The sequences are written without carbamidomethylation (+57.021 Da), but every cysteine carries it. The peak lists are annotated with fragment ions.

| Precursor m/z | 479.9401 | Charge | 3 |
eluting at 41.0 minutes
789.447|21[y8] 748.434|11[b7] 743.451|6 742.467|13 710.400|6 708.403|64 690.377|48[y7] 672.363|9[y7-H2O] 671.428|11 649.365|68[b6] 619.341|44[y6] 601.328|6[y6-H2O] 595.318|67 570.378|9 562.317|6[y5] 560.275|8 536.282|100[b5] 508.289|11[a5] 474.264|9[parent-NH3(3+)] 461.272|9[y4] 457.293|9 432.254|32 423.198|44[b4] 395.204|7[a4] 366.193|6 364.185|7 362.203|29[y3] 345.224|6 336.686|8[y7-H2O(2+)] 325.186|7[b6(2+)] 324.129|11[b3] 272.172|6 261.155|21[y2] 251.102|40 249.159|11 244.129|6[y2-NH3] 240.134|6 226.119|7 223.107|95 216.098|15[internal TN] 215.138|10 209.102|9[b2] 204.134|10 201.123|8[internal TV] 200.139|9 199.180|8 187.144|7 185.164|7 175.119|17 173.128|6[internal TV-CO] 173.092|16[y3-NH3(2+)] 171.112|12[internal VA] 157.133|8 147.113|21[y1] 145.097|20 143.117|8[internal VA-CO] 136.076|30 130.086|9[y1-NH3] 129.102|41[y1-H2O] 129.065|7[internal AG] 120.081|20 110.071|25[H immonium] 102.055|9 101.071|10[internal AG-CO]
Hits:
1) HADVIIVAGTVTNK | very high, 99%
Formula: C63H108N18O20; Monoisotopic mass: 1436.7987 Da; Bonds covered: 12 of 13; Precursor neutral mass: 1436.798 Da; Order taken from the database: H1-A2

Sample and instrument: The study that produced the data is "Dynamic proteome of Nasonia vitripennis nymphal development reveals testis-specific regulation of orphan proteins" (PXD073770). Sample species: Nasonia vitripennis. The digestion used trypsin. Note that the instrument was Q Exactive HF.